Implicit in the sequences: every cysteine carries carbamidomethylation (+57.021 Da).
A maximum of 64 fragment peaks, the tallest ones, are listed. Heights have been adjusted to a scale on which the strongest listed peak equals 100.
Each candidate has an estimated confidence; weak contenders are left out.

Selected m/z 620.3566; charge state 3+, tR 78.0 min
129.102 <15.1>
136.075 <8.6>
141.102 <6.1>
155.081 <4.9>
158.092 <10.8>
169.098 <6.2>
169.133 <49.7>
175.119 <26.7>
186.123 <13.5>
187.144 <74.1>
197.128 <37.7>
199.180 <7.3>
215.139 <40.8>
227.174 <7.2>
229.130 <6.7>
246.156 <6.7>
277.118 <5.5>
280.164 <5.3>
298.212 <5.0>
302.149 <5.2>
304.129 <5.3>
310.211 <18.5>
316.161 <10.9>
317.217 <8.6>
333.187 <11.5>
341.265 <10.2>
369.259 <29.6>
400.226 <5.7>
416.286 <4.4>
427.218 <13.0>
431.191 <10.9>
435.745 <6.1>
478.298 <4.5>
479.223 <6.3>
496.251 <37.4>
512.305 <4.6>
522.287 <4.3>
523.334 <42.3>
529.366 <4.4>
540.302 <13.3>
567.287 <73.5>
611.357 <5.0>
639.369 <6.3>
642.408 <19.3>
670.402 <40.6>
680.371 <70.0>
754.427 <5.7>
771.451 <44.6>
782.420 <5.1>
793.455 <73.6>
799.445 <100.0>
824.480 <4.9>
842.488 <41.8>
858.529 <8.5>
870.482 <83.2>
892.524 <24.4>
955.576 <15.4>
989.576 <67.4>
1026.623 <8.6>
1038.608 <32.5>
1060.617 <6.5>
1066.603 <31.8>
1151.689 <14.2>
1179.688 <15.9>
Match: RLVPGFEAPVLLAYSAR
Est. probability: 99%
Chemical formula: C87H139N23O22; Intensity explained: 81%; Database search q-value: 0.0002; Precursor neutral mass: 1858.048 Da; Order not shown by the fragments: R1-V3, P4-G5
Fragment assignments: y1 at 175.119 | y2 at 246.156 | y3 at 333.187 | y4 at 496.251 | y5 at 567.287 | y6 at 680.371 | y7 at 793.455 | y8 at 892.524 | y9 at 989.576 | y10 at 1060.617 | b3 at 369.259 | b5 at 523.334 | b6 at 670.402 | b7 at 799.445 | b7^2 at 400.226 | b8 at 870.482 | b8^2 at 435.745 | b10 at 1066.603 | b11 at 1179.688 | y1-NH3 at 158.092 | y2-NH3 at 229.130 | y3-NH3 at 316.161 | y4-NH3 at 479.223 | b7-NH3 at 782.420 | a3 at 341.265 | a6 at 642.408 | a7 at 771.451 | a8 at 842.488 | a10 at 1038.608 | a11 at 1151.689 | int(AP-CO) at 141.102 | int(PG) at 155.081 | int(AP) at 169.098 | int(VP-CO) at 169.133 | int(VP) at 197.128 | int(LL-CO) at 199.180 | int(LL) at 227.174 | int(FE) at 277.118 | int(LLA) at 298.212 | int(PGF) at 302.149 | int(LVP) at 310.211 | int(PGFE) at 431.191 | imm. Y at 136.075

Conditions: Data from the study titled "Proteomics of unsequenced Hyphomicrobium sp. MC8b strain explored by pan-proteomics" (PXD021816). Sample: Hyphomicrobium sp. MC8b. Sample details: strain: MC8b; material: cells; medium: mineral minimal medium; time: exponential phase; genome: PRJEB40967. Digestion protease: trypsin. Which instrument? Q Exactive HF.